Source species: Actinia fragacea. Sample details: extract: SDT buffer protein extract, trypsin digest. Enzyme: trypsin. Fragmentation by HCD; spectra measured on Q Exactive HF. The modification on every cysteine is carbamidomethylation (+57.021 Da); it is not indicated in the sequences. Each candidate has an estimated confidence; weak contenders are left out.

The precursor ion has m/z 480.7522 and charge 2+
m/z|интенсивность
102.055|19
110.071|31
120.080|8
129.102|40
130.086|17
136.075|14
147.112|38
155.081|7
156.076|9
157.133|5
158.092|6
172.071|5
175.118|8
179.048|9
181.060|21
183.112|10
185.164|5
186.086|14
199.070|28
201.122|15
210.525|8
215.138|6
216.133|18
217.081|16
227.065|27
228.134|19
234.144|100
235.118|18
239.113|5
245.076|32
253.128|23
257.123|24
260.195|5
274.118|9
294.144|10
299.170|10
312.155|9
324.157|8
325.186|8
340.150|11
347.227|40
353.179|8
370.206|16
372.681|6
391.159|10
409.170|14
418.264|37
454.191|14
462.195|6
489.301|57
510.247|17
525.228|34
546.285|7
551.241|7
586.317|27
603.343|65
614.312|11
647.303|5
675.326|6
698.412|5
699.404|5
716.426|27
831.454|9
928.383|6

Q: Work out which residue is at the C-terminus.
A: Lysine [K].

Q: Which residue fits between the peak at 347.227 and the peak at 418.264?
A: A residue mass of 71.037, that of alanine (A), matches the observed gap of 71.037.

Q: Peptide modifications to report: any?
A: No, there is none to report.

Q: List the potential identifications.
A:
* EDLNAAISK - confident

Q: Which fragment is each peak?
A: y2+ (234.14); y6+ (603.34); y5+ (489.30); y3+ (347.23); y1-H2O+ (129.10); y1+ (147.11); y4+ (418.26); b5-H2O+ (525.23); b2+ (245.08); y7+ (716.43); b2-H2O+ (227.07); y6-NH3+ (586.32); internal-NAA (257.12); internal-LN (228.13); a1+ (102.06); y2-H2O+ (216.13); y1-NH3+ (130.09); internal-LNAA (370.21); a2+ (217.08); y4-NH3++ (201.12); b4-H2O+ (454.19); internal-NA (186.09); b3-H2O+ (340.15); internal-LNA (299.17); y8+ (831.45); internal-NA-CO (158.09); y7-NH3+ (699.40); y7-H2O+ (698.41)